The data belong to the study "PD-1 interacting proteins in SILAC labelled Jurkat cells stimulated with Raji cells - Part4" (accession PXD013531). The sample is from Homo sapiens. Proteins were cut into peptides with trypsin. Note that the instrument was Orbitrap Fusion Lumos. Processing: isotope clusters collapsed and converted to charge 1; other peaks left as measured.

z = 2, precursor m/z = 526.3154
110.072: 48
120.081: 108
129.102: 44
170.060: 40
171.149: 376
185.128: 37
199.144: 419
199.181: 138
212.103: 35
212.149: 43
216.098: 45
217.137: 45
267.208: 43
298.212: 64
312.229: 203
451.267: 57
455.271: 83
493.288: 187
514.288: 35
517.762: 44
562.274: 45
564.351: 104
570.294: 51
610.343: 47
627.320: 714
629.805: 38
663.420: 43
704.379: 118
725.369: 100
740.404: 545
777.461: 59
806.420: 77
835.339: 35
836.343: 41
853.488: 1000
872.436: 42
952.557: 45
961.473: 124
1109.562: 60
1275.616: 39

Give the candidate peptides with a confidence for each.
VVLIGDSGVGK(+8.01) - 99%

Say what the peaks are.
y2 +GK(+8.01) = 212.149 | y5 +SGV = 455.271 | y6 +D = 570.294 | y7 +G = 627.320 | y8 +I = 740.404 | y9 +L = 853.488 | y10 +V = 952.557 | b2 +VV = 199.144 | b3 +L = 312.229 | a2 = 171.149

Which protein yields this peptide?
Ras-related protein Rab-11B (RAB11B, Q15907), residues 14 to 24; number of other genes with the same peptide: 1.

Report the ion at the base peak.
The annotation at m/z 853.488 is y9, which stands for the last 9 residues (LIGDSGVGK), charge 1+.